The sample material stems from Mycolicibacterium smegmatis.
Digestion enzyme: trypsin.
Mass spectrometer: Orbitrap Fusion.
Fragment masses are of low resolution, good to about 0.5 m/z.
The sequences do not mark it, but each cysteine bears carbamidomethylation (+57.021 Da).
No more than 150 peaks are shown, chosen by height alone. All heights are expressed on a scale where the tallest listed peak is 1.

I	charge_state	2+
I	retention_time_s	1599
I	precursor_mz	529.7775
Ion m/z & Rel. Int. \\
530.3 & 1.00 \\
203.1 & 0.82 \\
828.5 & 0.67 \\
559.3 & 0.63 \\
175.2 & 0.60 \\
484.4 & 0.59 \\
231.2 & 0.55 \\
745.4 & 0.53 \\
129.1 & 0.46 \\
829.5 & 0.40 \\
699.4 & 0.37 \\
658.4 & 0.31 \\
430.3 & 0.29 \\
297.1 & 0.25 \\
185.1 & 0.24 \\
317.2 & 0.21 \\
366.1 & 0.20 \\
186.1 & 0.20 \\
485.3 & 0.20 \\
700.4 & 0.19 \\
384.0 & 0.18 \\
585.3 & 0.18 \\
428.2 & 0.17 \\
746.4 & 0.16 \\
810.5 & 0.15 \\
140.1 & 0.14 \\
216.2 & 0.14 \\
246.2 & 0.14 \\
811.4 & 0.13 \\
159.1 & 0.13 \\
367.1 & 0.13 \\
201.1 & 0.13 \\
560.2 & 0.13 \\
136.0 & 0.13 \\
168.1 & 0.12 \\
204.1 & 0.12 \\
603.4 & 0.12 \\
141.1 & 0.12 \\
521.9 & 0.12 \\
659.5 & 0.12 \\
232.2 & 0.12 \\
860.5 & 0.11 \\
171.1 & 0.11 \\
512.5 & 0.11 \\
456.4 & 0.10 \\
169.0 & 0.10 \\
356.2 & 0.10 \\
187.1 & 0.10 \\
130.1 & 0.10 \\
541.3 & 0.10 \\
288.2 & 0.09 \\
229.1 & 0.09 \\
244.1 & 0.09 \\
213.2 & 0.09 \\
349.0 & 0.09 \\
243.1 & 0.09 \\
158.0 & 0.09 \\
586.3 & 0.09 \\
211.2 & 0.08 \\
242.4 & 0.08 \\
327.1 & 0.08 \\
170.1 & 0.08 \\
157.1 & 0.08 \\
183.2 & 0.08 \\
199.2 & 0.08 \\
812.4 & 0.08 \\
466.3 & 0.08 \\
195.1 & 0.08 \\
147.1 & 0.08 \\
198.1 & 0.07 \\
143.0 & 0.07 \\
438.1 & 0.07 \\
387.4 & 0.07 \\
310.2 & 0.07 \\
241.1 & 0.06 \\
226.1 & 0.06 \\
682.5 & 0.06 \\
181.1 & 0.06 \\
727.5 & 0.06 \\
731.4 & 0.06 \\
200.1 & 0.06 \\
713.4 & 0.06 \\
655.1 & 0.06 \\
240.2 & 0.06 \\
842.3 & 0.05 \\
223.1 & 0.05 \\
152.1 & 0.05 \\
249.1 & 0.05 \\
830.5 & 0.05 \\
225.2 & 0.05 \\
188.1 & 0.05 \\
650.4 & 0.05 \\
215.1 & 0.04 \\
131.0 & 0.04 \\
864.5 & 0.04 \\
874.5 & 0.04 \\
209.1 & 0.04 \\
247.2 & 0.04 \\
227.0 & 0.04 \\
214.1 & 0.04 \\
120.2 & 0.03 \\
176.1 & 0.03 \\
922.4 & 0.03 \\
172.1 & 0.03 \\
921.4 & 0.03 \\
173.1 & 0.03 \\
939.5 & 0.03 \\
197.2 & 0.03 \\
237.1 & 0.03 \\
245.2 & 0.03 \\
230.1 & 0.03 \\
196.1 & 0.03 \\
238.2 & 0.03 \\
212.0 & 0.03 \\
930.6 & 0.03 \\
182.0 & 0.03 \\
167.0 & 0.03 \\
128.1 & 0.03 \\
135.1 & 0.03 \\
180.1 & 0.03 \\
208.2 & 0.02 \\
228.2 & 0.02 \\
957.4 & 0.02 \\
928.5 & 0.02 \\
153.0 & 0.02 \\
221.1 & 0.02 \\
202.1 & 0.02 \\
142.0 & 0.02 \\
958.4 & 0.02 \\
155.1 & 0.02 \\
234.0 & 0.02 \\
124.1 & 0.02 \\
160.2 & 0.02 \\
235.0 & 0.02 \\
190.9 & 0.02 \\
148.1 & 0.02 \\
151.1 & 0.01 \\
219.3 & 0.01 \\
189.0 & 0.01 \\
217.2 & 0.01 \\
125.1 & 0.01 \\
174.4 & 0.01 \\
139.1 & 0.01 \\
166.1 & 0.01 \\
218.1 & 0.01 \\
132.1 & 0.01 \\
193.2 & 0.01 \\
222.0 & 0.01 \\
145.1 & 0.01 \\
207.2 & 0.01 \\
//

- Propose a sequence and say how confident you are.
  TEENTPLVR
Estimated probability: 0.99
Alternative assignments: n/a

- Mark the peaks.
  157.1 y1-H2O | 175.2 y1 | 203.1 a2 | 213.2 b2-H2O | 231.2 b2 | 387.4 y3 | 484.4 y4 | 485.3 y4 isotope | 585.3 y5 | 586.3 y5 isotope | 682.5 y6-NH3 | 699.4 y6 | 700.4 y6 isotope | 810.5 y7-H2O | 828.5 y7 | 829.5 y7 isotope | 939.5 y8-H2O | 957.4 y8

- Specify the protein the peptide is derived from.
  Uncharacterized protein (MSMEG_6158, A0R5E0), residues 71 to 79.